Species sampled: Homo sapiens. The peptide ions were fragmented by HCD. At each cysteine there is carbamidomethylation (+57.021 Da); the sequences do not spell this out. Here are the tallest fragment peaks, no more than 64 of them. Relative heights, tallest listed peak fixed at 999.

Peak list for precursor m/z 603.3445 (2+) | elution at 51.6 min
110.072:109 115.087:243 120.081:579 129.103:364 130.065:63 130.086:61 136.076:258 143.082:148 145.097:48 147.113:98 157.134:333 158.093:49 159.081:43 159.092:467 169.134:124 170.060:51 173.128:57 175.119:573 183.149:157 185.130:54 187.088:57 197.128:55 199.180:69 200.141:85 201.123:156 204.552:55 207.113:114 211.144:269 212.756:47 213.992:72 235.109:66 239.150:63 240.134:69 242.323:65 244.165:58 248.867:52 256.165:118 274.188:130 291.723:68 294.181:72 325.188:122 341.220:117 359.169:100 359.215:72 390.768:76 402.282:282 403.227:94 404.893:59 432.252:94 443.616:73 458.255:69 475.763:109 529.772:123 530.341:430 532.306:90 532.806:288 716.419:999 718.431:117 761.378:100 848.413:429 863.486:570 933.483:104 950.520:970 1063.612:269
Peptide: AALSFWQKVR (prob. 99%)
Chemical formula: C57H88N16O13 | Calculated mass: 1204.6717 Da | Error: +2.3 ppm | Share of listed intensity explained: 62% | Protein: TraB domain-containing protein (TRABD, Q9H4I3) | Protein's organism: Homo sapiens | Measured neutral mass: 1204.674 Da | Residues whose order the peaks leave open: none
Interpreted peaks: 175.119 = y1; 274.188 = y2; 402.282 = y3; 530.341 = y4; 716.419 = y5; 863.486 = y6; 432.252 = y6++; 950.520 = y7; 475.763 = y7++; 1063.612 = y8; 532.306 = y8++; 143.082 = b2; 256.165 = b3; 158.093 = y1-NH3; 325.188 = b4-H2O; 115.087 = a2; 157.134 = AL-CO internal; 173.128 = LS-CO internal; 185.130 = AL internal; 201.123 = LS internal; 207.113 = SF-CO internal; 235.109 = SF internal; 120.081 = imm(F); 159.092 = imm(W)